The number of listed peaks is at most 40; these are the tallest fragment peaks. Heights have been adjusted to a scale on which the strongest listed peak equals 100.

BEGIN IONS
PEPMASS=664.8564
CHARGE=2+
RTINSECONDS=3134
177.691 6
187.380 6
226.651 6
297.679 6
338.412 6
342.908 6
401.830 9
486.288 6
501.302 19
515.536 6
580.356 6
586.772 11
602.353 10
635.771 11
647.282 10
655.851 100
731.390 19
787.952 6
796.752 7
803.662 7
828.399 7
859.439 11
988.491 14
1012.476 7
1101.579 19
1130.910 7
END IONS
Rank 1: QVIEQETPVSAK (0.99)
Precursor mass error: -0.1 ppm
Share of listed intensity explained: 61%
Bond coverage: 6 of 11
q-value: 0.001
Measured neutral mass: 1327.698 Da
Stretches of unproven order: Q1-V2, P8-K12
Assignments: 501.302 is y5, 602.353 is y6, 655.851 is precursor-H2O(2+), 731.390 is y7, 828.399 is b7, 859.439 is y8, 988.491 is y9, 1101.579 is y10

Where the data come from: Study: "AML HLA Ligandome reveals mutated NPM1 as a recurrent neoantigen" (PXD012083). The material is from Homo sapiens. Sample details: material: peripheral blood mononuclear cells; clinical group: acute myeloid leukemia; extract: HLA-bound peptides (immunoprecipitation). Enzyme field: none; sample not digested. Fragment ions were generated by CID.